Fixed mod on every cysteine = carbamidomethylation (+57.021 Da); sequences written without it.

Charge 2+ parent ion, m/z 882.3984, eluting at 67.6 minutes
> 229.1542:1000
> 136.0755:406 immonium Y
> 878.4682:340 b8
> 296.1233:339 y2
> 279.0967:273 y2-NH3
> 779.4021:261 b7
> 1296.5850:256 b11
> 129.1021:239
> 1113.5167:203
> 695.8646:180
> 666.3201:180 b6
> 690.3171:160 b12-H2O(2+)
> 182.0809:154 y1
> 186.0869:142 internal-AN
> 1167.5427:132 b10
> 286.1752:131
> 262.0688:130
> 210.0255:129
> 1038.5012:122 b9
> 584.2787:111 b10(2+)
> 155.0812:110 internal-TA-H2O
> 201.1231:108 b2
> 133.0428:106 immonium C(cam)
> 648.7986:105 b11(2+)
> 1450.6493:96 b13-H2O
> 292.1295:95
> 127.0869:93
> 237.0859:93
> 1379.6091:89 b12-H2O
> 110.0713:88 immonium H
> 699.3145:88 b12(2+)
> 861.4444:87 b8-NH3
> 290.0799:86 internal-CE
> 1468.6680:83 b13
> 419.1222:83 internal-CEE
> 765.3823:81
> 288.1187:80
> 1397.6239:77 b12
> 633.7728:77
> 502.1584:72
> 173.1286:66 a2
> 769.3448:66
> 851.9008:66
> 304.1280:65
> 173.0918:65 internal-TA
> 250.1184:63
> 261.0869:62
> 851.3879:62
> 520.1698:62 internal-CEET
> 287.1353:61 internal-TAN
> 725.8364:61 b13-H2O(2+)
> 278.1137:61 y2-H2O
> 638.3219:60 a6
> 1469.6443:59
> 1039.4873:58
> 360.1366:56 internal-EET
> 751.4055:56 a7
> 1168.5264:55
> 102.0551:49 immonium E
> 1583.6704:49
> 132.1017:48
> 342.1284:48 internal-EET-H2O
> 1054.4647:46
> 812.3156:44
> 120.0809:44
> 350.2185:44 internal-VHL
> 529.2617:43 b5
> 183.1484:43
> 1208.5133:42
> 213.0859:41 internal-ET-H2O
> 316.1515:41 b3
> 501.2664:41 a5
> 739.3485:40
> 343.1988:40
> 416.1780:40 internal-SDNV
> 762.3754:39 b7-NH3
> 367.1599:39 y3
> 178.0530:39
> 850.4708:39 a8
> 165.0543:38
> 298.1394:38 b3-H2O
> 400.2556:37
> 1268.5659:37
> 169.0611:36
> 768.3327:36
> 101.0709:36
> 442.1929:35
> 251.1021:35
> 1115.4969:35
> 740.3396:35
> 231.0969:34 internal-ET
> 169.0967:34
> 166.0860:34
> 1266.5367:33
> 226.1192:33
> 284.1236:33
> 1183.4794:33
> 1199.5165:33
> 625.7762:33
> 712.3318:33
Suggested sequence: LSDNVHLVCEETANY
Confidence: confident
Close rivals: nothing close
Modifications: only the fixed ones
Elemental formula: C74H114N20O28S
Precursor mass error: -0.5 ppm
Backbone bonds with an ion: 12 of 14
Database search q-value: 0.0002
Source protein: Hsp90 co-chaperone Cdc37 (CDC37, Q16543)
Location: 175-189
Protein's organism: Homo sapiens
Observed mass: 1762.782 Da
Residues the ladder does not order: L1-S2, N4-V5

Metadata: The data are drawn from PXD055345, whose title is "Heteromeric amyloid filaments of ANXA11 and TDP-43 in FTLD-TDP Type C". Sample: Homo sapiens. Experimental condition: material: prefrontal cortex, sarkosyl-insoluble filament extract; clinical group: FTLD-TDP type C; extract: sarkosyl-insoluble, chymotrypsin digest; fraction: 1. Proteins were digested with chymotrypsin. The instrument was Q Exactive Plus, and the fragmentation method was HCD.